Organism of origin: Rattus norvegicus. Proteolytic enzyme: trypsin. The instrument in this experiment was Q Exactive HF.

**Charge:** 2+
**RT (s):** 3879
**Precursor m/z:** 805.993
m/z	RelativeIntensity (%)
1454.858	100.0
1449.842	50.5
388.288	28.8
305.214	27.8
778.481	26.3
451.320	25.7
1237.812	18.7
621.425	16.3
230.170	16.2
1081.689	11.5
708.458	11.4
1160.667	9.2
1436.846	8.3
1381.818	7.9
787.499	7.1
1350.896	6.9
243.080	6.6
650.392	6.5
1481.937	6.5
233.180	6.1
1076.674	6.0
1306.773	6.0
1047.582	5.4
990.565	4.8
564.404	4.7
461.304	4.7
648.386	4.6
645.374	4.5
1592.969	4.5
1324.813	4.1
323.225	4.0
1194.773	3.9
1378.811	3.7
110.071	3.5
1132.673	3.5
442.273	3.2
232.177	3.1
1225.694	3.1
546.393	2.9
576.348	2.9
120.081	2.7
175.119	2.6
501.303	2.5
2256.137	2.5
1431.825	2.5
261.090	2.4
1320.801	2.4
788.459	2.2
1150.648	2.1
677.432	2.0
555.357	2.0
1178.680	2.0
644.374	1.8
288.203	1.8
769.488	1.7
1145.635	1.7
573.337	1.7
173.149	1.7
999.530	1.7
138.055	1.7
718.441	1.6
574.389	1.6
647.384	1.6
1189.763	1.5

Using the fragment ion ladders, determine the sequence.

At charge 2+, a precursor m/z of 805.993 gives a neutral mass of 1609.971 Da.

For the y series, read from the C-terminus and start from water plus a proton (19.018):
y1 451.320: +432.302 = K(+304.21)
y2 564.404: +113.084 = L/I
y3 621.425: +57.021 = G
y4 708.458: +87.033 = S
y6 1237.812: +529.354 = a gap that fits K(+304.21) + P (order open)
y7 1350.896: +113.084 = L/I
y8 1481.937: +131.041 = M
The gap from the last y ion to the whole peptide (MH+) is 129.04, which corresponds to a gap consistent with E

b series | from N-terminus | start H+ (1.007):
b2 261.090: +260.083 = a gap that fits E + M (order open)
b? 990.565: +729.475 = a gap, left open
b? 1047.582: +57.017 = G
b? 1160.667: +113.085 = L/I
Delta mass, final b ion to full peptide (MH+ minus water): 432.30 = K(+304.21)

Result: (129.04 Da)ML(529.354 Da)SGLK[TMTpro], incomplete where a mass is shown. Mass does not tell L from I, so L stands for either.

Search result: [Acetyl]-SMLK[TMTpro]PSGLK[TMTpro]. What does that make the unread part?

[Acetyl]-S accounts for the 129.04 gap (calc. 129.043).
K[TMTpro]P accounts for the 529.354 gap (calc. 529.355).
The whole peptide comes to 1609.972 Da, against 1609.971 measured.

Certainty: 99%
Fragment assignments: b2-H2O at 243.080, b2 at 261.090, whole tag at 305.214, y1 at 451.320, y2-H2O at 546.393, y2 at 564.404, y3 at 621.425, int(MLK[TMTpro]) at 677.432, y4 at 708.458, y5-H2O at 787.499, b4-H2O at 788.459, b6 at 990.565, b7 at 1047.582, a8 at 1132.673, b8 at 1160.667, y6 at 1237.812, y7 at 1350.896, y8 at 1481.937